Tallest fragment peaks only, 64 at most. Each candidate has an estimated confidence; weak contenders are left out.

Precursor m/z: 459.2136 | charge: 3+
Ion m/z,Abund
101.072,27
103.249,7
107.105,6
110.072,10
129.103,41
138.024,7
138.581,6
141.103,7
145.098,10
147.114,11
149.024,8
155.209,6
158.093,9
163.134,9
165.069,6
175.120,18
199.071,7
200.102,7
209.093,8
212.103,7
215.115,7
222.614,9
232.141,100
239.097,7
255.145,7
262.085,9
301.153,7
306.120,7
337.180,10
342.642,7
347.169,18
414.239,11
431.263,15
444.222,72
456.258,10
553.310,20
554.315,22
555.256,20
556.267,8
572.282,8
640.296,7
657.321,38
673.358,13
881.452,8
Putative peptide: KGDLQDM(ox)QPDGR
Match probability: 0.99
Modifications: oxidation on M7 | Molecular formula: C54H90N18O22S | Calculated monoisotopic mass: 1374.6198 Da | Explained intensity: 53% | Cleavages seen: 8 of 11 | Taxon: Bordetella bronchiseptica | Precursor neutral mass: 1374.619 Da | Residues the ladder does not order: K1-D3, Q5-D6
Labelled peaks: y1 (175.12), y2 (232.14), y3 (347.17), y4 (444.22), y4(2+) (222.61), y5 (572.28), b3 (301.15), b4 (414.24), b6 (657.32), y1-17 (158.09), y2-17 (215.12), y5-17 (555.26), b6-17 (640.30), Imm-Q (101.07)

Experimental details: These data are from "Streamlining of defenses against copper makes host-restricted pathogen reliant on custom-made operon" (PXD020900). organism=Bordetella bronchiseptica. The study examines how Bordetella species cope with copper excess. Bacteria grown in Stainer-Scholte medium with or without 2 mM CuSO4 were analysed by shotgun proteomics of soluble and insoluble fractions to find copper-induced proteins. Conditions of this sample: material: cells; medium: Stainer-Scholte medium. Cleaved with trypsin. The experiment used Q Exactive as its mass spectrometer.